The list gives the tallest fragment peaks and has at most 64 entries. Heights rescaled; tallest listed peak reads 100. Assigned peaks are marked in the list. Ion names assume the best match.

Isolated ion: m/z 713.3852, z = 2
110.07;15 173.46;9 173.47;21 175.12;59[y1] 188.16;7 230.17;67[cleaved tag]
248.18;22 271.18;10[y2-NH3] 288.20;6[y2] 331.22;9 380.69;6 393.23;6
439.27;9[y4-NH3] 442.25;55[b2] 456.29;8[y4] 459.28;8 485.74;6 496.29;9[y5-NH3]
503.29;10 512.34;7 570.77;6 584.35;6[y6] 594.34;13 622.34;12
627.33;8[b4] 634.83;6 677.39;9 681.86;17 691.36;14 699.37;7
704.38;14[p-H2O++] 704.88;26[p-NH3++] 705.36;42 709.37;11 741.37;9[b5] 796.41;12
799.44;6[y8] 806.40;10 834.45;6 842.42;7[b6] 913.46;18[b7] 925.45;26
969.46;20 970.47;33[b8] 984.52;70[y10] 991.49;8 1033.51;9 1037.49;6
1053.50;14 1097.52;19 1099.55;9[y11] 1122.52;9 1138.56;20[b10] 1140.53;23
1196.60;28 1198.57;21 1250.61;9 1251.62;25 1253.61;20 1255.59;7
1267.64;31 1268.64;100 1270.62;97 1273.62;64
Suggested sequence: [TMT6plex]-PDGQNTAGPAIR (confidence 99%)
Molecular formula: C57[13C]4H101N18[15N]O20; Calculated mass: 1424.7575 Da; Mass error: -1.1 ppm; Intensity explained: 35%; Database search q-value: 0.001; Source protein: D-xylose 1-dehydrogenase (NADP(+), D-xylono-1,5-lactone-forming) (CTHT_0008410, G0S017); Protein positions: 266-277; Organism: Chaetomium thermophilum; Precursor neutral mass: 1424.756 Da; Cleavage: one end was not made by the enzyme; Order not shown by the fragments: G3-Q4, P9-A10

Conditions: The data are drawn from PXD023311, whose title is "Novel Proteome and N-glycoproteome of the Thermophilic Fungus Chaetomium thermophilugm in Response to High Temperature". The biological material was derived from Thermochaetoides thermophila. Sample conditions: strain: CGMCC 3.17990; material: mycelium; medium: CCM medium; time: 3 days growth; temperature: 30, 50 and 55 °C mixed in one TMT set; fraction: 13. enzyme=trypsin. The instrument was Q Exactive Plus, and the fragmentation method was HCD.